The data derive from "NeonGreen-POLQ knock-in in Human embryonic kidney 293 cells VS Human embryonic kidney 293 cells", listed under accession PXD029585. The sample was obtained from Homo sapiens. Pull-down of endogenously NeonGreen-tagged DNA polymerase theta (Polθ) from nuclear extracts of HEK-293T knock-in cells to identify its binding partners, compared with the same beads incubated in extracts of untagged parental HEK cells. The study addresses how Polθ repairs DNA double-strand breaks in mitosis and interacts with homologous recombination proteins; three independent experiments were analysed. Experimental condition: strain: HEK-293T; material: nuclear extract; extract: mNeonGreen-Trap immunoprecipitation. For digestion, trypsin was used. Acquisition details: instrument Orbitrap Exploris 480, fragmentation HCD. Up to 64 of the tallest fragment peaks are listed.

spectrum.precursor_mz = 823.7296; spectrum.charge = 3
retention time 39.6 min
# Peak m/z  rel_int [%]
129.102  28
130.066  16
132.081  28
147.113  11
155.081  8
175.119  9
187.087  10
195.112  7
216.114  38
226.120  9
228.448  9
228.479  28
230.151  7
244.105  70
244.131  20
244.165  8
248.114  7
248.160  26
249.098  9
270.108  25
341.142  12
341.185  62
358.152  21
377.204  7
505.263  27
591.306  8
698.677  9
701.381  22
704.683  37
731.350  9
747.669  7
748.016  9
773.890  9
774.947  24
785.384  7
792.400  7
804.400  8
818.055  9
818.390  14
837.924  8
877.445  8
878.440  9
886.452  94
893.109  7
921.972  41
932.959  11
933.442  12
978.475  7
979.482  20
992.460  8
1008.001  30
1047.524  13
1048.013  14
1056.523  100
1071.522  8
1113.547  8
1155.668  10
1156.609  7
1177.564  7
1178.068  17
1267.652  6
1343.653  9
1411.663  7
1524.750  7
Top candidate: GWNPGDAPQTSQGRGTGTPVGAETK (99%)
Modified residues: none; Elemental formula: C103H161N33O38; Calculated mass: 2468.1680 Da; Bond coverage: 14 of 24; Source protein: Zinc finger protein 276 (ZNF276, Q8N554); Taxon: Homo sapiens; Observed mass: 2468.167 Da; Order taken from the database: G1-W2, T10-T18, G21-A22
Peak labels: y1-H2O+ (129.102); y1+ (147.113); internal PG (155.081); a2+ (216.114); internal PQ (226.120); y2-H2O+ (230.151); b2+ (244.105); y5-H2O++ (244.131); y2+ (248.160); internal PGD (270.108); b3+ (358.152); y3+ (377.204); y5+ (505.263); y7+ (701.381); y22+++ (704.683); y16++ (773.890); prec-NH3+++ (818.055); prec-NH3+++ 13C (818.390); y17++ (837.924); y18-H2O++ (877.445); y18++ (886.452); y19++ (921.972); b19++ (933.442); y20++ (979.482); y21++ (1008.001); y22-H2O++ (1047.524); y22-NH3++ (1048.013); y22++ (1056.523); y23++ (1113.547); y12-NH3+ (1156.609)